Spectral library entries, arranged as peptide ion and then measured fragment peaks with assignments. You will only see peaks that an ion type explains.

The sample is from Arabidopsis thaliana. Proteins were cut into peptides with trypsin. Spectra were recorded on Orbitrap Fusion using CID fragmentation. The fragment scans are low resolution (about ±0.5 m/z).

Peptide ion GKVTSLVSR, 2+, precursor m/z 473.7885
175.07 0.07 "y1"; 267.21 0.17 "b3-H2O"; 386.32 0.10 "b4"; 456.32 0.60 "b5-NH3 or y4-H2O"
464.82 1.00 "parent-H2O^2+"; 561.40 0.21 "y5"; 586.31 0.21 "b6"; 662.34 0.75 "y6"
663.24 0.10 "y6 13C"; 685.46 0.13 "b7"; 754.45 0.06 "b8-H2O"; 761.52 0.91 "y7"
762.53 0.31 "y7 13C"
Confidence in the match: high

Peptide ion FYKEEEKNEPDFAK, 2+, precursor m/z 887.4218
559.29 0.27 "y5-H2O"; 568.31 0.18 "b4"; 577.34 0.57 "y5"; 697.35 0.21 "b5"
732.30 1.00 "y12^2+"; 814.09 0.36 "y13^2+"; 820.45 0.67 "y7"; 826.38 0.29 "b6"
948.56 0.84 "y8"; 954.51 0.30 "b7"; 1197.75 0.31 "b9"; 1206.59 0.40 "y10"
1207.68 0.20 "y10 13C"; 1294.59 0.19 "b10"; 1335.57 0.73 "y11"; 1336.40 0.28 "y11 13C"
Confidence in the match: high

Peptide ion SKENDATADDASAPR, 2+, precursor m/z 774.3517
327.22 0.22 "b3-H2O"; 484.38 0.13 "y5-NH3"; 574.38 0.39 "b5"; 628.33 0.32 "b6-NH3"
731.08 0.46 "y14^2+"; 731.57 0.21 "y7"; 765.31 1.00 "parent-H2O^2+"; 903.57 0.15 "y9"
932.44 0.27 "b9"; 974.57 0.37 "y10"; 1047.68 0.13 "b10"; 1203.60 0.15 "y12"
1332.66 0.29 "y13"; 1333.59 0.11 "y13 13C"
Confidence in the match: high

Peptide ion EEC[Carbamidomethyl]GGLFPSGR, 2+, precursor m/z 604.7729
401.13 0.09 "b3-H2O"; 416.24 0.78 "y4"; 417.33 0.09 "y4 13C"; 458.12 0.09 "b4-H2O"
475.65 0.14 "y9^2+"; 515.16 0.27 "b5-H2O"; 563.31 0.31 "y5"; 596.17 1.00 "parent-H2O^2+"
628.30 0.25 "b6-H2O"; 775.32 0.25 "b7-H2O"; 776.33 0.11 "b7-H2O 13C"; 790.34 0.12 "y8"
Confidence in the match: high